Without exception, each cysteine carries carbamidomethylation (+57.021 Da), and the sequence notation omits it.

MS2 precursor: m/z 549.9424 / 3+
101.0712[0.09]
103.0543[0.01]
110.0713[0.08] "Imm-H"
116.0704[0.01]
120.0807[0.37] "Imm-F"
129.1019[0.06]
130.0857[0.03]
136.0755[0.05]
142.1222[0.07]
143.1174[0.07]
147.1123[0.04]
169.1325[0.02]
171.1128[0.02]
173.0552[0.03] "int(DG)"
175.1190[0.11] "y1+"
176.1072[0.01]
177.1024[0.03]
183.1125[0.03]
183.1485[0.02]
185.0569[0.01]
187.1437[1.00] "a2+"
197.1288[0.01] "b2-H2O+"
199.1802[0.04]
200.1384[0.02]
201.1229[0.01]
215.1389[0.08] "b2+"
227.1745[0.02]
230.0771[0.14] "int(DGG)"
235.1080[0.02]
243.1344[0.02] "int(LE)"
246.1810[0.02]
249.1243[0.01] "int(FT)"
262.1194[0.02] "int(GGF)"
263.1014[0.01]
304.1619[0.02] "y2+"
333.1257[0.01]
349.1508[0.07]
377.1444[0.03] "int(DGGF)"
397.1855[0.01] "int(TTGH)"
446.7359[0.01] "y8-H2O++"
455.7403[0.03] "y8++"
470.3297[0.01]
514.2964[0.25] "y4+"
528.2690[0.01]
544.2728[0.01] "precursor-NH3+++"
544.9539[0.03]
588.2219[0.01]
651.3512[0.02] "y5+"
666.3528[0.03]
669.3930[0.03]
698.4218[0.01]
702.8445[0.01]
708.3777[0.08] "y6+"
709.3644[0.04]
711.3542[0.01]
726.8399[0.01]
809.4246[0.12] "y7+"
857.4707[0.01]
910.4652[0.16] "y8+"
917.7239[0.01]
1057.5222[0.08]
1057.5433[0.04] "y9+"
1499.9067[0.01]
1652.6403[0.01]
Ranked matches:
1. TIDGGFFTTGHPLER [very high]
Modified residues: none | Elemental formula: C74H110N20O23 | Theoretical neutral mass: 1646.8053 Da | Error: +0.1 ppm | Bonds covered: 9 of 14 | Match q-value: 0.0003 | Measured neutral mass: 1646.805 Da | Order not fixed by the main ion series: T1-I2, D3-F6, P12-L13

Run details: Digestion enzyme: trypsin. Data acquired on Q Exactive. Where isotope peaks gave a fragment's charge, it was converted to its singly charged m/z.